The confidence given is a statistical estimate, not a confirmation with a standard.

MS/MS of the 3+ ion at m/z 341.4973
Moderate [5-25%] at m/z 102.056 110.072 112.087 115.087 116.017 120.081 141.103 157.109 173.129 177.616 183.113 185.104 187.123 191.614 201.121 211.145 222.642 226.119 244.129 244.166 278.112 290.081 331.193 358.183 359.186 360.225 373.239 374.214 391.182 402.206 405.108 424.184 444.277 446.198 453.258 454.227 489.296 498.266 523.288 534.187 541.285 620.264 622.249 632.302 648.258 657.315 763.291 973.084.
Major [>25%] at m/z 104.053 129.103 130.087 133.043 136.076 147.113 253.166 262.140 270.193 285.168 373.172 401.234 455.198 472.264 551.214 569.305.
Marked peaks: 147.113 y1 +K, 262.140 y2 +D, 391.182 y3 +E, 551.214 y4 +C[+57.0215], 622.249 y5 +A, 455.198 y7++ +RM, 270.193 b2 +IR, 401.234 b3 +M, 201.121 b3++, 632.302 b5 +AC[+57.0215], 129.103 y1-H2O, 130.087 y1-NH3, 244.129 y2-H2O, 373.172 y3-H2O, 534.187 y4-NH3, 446.198 y7-H2O++, 253.166 b2-NH3, 373.239 a3, 290.081 int(C[+57.0215]E), 359.186 int(RMA), 405.108 int(C[+57.0215]ED), 102.056 E immonium, 104.053 M immonium, 112.087 R-NH3 immonium, 133.043 C(cam) immonium
Peptide candidates: {"IRMAC[+57.0215]EDK": "99%"}
PTMs: carbamidomethylation on C5
Theoretical neutral mass: 1021.4685 Da
Precursor error: +1.5 ppm
Cleavages seen: 7 of 7
Organism: Homo sapiens

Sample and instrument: Source species: Homo sapiens. Sample details: method: Q Exactive, LC-MS/MS. Digestion was done with trypsin. Note that fragmentation was by HCD.